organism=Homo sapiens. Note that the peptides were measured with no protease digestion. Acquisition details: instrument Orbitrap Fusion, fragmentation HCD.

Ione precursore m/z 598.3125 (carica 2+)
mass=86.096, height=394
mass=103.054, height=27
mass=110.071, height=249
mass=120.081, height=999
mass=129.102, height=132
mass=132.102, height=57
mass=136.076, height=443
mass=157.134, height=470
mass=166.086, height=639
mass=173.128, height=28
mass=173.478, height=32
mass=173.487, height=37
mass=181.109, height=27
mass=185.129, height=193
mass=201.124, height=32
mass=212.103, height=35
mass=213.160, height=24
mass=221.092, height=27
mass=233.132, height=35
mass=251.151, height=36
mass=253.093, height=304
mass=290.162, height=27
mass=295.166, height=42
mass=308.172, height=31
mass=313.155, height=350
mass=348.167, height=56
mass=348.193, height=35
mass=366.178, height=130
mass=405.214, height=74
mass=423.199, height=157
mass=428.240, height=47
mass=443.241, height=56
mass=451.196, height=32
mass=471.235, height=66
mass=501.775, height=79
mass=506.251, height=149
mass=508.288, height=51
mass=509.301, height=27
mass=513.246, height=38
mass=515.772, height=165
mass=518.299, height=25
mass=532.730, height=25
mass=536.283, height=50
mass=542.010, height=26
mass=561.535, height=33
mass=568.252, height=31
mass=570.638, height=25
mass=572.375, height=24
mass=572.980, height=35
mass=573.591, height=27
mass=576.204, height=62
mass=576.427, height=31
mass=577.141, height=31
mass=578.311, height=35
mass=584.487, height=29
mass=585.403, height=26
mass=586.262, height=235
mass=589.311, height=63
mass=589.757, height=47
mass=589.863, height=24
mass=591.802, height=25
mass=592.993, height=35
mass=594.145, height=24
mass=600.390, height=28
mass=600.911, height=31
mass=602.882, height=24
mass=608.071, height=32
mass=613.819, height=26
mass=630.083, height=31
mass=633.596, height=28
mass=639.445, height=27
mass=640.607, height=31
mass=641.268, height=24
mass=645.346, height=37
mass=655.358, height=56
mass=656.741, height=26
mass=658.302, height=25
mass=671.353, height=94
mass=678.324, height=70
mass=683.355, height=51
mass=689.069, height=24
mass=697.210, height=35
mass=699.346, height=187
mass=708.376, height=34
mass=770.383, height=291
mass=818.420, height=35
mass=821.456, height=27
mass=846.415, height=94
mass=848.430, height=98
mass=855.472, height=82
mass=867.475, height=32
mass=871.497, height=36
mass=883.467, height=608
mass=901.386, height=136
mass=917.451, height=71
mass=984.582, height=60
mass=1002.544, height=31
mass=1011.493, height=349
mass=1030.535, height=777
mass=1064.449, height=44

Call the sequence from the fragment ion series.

The precursor m/z of 598.3125 at charge 2+ translates to a neutral mass of 1194.610 Da.

The y-ion series, read from the C-terminus, with a start of 19.018 (water plus a proton):
y1 166.086: +147.068 = F
y2 313.155: +147.069 = F
y? 678.324: +365.169 = an open gap
y? 848.430: +170.106 = a gap that could be A + V, or G + L/I
y? 1011.493: +163.063 = Y
Interval from the last y ion to the full peptide (MH+): 184.12 = a gap that could be A + L/I

From a start of one proton (1.007), the b ions read from the N-terminal end:
b2 185.129: +184.122 = a gap that could be A + L/I
b3 348.193: +163.064 = Y
b4 405.214: +57.021 = G
b5 518.299: +113.085 = L/I
b6 655.358: +137.059 = H
b7 770.383: +115.025 = D
b8 883.467: +113.084 = L/I
b9 1030.535: +147.068 = F
From: last b ion; to: whole peptide (MH+ - H2O); difference: 147.07 = F

Together the steps give [gap 184.122]YGLHDLFF, with each open stretch written as its mass. Leu and Ile weigh the same, so both are written L.

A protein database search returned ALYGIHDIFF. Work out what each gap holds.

184.122 Da is AL, whose residues add up to 184.121.
Its calculated mass is 1194.607 Da, and the precursor gives 1194.610.

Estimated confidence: high, 99%
Fragment annotation:
  166.086 y1
  313.155 y2
  678.324 y5
  848.430 y7
  1011.493 y8
  506.251 y8++
  185.129 b2
  348.193 b3
  405.214 b4
  518.299 b5
  655.358 b6
  770.383 b7
  883.467 b8
  1030.535 b9
  515.772 b9++
  157.134 a2
  855.472 a8
  1002.544 a9
  589.311 precursor-H2O++
  221.092 int YG
  251.151 int IH
  253.093 int HD
  308.172 int GIH
  366.178 int IHD
  423.199 int GIHD
  471.235 int YGIH
  513.246 int HDIF
  86.096 imm L/I
  110.071 imm H
  120.081 imm F
  136.076 imm Y